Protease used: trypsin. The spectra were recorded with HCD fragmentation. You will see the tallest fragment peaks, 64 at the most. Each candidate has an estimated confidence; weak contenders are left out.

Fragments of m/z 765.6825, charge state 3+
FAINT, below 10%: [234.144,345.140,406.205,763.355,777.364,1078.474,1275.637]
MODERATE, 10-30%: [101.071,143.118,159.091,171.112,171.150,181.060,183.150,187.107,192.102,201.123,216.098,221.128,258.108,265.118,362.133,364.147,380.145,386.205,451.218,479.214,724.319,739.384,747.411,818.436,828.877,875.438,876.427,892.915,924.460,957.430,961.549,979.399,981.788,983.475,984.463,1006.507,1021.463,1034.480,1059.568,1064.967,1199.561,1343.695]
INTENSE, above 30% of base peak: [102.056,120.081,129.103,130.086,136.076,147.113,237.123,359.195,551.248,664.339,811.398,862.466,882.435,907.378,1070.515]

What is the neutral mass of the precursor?
The value is 2294.026 Da, the product of (m/z − 1.00728) and 3.

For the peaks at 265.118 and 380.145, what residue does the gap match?
That is a gap of 115.027, so it matches aspartate (D) (residue mass 115.027).

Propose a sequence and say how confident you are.
YTDVSSAADSVESTAFIM[+15.9949]EQK
Assignment confidence: very high, 99%

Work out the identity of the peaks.
mz,ion
147.113,y1
551.248,y4
664.339,y5
811.398,y6
406.205,y6++
882.435,y7
983.475,y8
1070.515,y9
1199.561,y10
265.118,b2
380.145,b3
479.214,b4
724.319,b7
129.103,y1-H2O
130.086,y1-NH3
386.205,y3-H2O
818.436,y7-CH4SO
777.364,y14-H2O++
362.133,b3-H2O
979.399,b10-H2O
1078.474,b11-H2O
237.123,a2
451.218,a4
187.107,internal VS
258.108,internal EQ
345.140,internal SAAD
101.071,imm Q
102.056,imm E
120.081,imm F
136.076,imm Y